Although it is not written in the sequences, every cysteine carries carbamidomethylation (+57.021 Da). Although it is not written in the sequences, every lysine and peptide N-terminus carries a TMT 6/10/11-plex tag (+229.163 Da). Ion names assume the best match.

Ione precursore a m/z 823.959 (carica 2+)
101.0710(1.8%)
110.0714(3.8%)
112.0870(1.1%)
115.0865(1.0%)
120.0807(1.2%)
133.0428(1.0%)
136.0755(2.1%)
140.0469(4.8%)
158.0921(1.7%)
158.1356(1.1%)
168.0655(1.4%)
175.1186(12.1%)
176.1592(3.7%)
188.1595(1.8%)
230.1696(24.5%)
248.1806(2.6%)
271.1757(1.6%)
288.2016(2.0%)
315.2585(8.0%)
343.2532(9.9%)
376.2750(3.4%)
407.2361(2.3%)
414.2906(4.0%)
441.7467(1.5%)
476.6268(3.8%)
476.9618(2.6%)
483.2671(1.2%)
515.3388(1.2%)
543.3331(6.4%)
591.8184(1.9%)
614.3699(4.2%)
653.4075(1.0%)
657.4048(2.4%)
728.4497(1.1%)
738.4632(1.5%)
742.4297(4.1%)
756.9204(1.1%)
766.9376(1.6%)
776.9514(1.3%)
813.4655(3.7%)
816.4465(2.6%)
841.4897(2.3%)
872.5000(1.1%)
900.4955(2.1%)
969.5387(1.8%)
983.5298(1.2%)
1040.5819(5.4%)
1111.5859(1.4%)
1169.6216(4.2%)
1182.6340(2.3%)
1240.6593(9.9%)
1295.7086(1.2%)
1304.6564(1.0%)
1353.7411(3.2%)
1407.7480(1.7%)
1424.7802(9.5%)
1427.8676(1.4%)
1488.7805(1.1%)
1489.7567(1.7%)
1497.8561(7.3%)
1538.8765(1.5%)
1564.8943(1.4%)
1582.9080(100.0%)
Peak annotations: 175.1186 (y1), 288.2016 (y2), 1304.6564 (y12), 343.2532 (b1), 414.2906 (b2), 543.3331 (b3), 614.3699 (b4), 742.4297 (b5), 813.4655 (b6), 900.4955 (b7), 158.0921 (y1-NH3), 271.1757 (y2-NH3), 841.4897 (y8-CH4SO), 1040.5819 (y10-CH4SO), 1169.6216 (y11-CH4SO), 1240.6593 (y12-CH4SO), 983.5298 (b8-CH4SO), 1111.5859 (b9-CH4SO), 1182.6340 (b10-CH4SO), 1295.7086 (b11-CH4SO), 315.2585 (a1), 515.3388 (a3), 872.5000 (a7), 101.0710 (imm. Q), 112.0870 (imm. R-NH3), 230.1696 (whole tag)
Peptide matches:
1) LAEAQASM[Oxidation]QALLR (confidence 99%)
Chemical formula: C67[13C]4H124N19[15N]O22S; Calculated mass: 1645.9024 Da; Share of listed intensity explained: 39%; Protein match: Tektin (NEMVEDRAFT_v1g229523, A7S6M2); Protein positions: 335-347; Protein's organism: Nematostella vectensis; Measured neutral mass: 1645.903 Da

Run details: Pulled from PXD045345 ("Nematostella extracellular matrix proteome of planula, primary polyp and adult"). Organism of origin: Nematostella vectensis. The sample: material: decellularized mesoglea (extracellular matrix). The digesting enzyme was trypsin. The mass spectrometer was Q Exactive.